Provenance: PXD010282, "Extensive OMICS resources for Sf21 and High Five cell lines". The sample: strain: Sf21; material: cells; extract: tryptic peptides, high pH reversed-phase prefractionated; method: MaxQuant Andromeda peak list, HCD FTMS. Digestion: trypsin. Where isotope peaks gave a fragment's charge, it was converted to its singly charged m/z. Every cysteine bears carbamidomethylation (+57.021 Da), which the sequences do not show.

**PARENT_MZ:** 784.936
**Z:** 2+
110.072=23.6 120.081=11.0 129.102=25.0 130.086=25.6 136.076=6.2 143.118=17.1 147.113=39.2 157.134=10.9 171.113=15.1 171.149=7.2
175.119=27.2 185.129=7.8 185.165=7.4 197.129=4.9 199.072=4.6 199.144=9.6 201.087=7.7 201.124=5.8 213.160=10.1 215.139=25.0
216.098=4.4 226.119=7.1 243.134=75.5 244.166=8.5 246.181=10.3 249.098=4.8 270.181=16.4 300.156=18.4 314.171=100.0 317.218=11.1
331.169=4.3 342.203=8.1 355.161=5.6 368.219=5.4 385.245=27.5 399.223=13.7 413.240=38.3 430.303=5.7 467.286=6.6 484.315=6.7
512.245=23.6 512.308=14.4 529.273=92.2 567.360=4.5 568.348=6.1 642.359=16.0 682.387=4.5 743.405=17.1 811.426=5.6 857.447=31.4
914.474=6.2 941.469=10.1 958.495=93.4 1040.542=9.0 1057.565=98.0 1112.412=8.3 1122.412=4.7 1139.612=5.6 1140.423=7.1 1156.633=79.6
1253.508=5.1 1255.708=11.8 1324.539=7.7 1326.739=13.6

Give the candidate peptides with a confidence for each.
LEAVVVTNTIPQER - very high, 99%

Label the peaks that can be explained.
314.171 → b3
1057.565 → y9
958.495 → y8
529.273 → y4
1156.633 → y10
243.134 → b2
413.240 → b4
857.447 → y7
385.245 → a4
175.119 → y1
215.139 → a2
512.245 → y4-NH3
300.156 → EAV internal
143.118 → AV-CO internal
743.405 → y6
270.181 → AVV internal
642.359 → y5
171.113 → AV internal
512.308 → b5
399.223 → EAVV internal
1326.739 → y12
1255.708 → y11
941.469 → y8-NH3
199.144 → VV internal
1040.542 → y9-NH3
201.087 → EA internal
171.149 → VV-CO internal
226.119 → PQ internal
484.315 → a5
201.124 → VT internal
355.161 → PQE internal
1139.612 → y10-NH3
216.098 → TN internal

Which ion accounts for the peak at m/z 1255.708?
That's y11 at m/z 1255.708, in other words the last 11 residues (VVVTNTIPQER), charge 1+.

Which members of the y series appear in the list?
y1, y4, y5, y6, y7, y8, y9, y10, y11 and y12.